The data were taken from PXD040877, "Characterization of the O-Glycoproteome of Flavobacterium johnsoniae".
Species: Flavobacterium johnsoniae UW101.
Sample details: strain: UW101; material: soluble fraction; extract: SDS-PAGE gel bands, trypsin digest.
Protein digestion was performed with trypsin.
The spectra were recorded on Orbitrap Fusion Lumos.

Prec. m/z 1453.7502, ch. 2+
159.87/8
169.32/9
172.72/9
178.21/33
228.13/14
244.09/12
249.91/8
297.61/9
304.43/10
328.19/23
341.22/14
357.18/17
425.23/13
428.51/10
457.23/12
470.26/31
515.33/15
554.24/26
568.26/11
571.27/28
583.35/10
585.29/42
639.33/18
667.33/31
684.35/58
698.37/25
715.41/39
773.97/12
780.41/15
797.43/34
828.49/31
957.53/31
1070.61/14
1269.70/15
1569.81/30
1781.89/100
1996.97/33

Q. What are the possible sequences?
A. VDIENLIISQPDNGEQALEIAENLIR - 99%

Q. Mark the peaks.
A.
ion	m/z
y4	515.33
y6 +AE	715.41
y7 +I	828.49
y8 +E	957.53
y9 +L	1070.61
y11 +QA	1269.70
y14 +NGE	1569.81
y16 +PD	1781.89
y18 +SQ	1996.97
b3 +VDI	328.19
b4 +E	457.23
b5 +N	571.27
b6 +L	684.35
b7 +I	797.43
b5-NH3	554.24
b6-NH3	667.33
b7-NH3	780.41
int(NL)	228.13
int(EN)	244.09
int(NLI)	341.22
int(IEN)	357.18
int(IENL)	470.26

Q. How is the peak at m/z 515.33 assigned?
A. You are looking at y4 at m/z 515.33, which corresponds to the last 4 residues (NLIR), charge 1+.

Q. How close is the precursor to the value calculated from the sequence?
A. m/z (calc) = 1453.7589; error = -6.0 ppm.